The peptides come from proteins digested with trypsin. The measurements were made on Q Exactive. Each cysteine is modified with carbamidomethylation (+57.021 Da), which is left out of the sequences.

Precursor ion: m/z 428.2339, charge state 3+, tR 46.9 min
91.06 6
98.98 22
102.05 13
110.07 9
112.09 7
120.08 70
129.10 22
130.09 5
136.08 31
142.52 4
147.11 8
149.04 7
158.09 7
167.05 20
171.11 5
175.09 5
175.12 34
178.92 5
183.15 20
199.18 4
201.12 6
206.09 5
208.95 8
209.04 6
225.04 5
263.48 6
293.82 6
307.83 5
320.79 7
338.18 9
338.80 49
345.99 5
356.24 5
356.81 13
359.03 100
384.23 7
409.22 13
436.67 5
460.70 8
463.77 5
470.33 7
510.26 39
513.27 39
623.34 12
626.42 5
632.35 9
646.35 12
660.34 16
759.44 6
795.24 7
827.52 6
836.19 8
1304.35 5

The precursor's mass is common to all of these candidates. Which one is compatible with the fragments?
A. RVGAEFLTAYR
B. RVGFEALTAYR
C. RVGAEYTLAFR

Candidate A, RVGAEFLTAYR. Series b and y, matched ions: 8 for A, 6 for B and 3 for C.

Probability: 99%
Fragment matches: {"175.12": "y1", "338.18": "y2", "409.22": "y3", "510.26": "y4", "623.34": "y5", "384.23": "b4", "513.27": "b5", "660.34": "b6", "158.09": "y1-NH3", "120.08": "b2-NH3++", "632.35": "a6", "102.05": "Imm-E", "112.09": "Imm-R-NH3", "136.08": "Imm-Y"}